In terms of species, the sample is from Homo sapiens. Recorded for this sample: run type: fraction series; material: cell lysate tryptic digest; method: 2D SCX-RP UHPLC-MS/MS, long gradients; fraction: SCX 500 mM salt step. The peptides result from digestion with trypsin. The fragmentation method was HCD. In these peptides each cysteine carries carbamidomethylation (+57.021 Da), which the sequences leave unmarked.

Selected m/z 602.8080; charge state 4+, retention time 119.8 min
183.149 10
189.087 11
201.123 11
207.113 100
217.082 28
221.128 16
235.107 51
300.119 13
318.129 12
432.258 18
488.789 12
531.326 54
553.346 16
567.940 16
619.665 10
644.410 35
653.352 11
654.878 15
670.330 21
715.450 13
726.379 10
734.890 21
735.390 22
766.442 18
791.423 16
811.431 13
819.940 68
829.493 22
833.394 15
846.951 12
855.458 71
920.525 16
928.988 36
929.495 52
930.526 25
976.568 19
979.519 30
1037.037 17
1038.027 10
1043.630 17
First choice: YATDTFAGLCHQLTNALVERK (99%)
PTMs: only the fixed ones
Elemental formula: C105H166N30O33S
Calculated monoisotopic mass: 2407.1954 Da
Taxon: Homo sapiens
What each peak is:
y(3)+	432.258
y(4)+	531.326
y(5)+	644.410
y(6)+	715.450
y(7)+	829.493
y(8)+	930.526
y(9)+	1043.630
y(11)++	654.878
y(12)++	734.890
y(13)++	791.423
y(14)++	819.940
y(15)++	855.458
y(16)++	928.988
y(16)+++	619.665
y(17)++	979.519
y(17)+++	653.352
y(18)++	1037.037
b(2)+	235.107
y(12)-NH3++	726.379
y(14)-NH3++	811.431
y(15)-NH3++	846.951
a(2)+	207.113
TD-CO internal	189.087
TD internal	217.082
TDT-H2O internal	300.119
TDT internal	318.129
y(12)++ iso1	735.390
y(16)++ iso1	929.495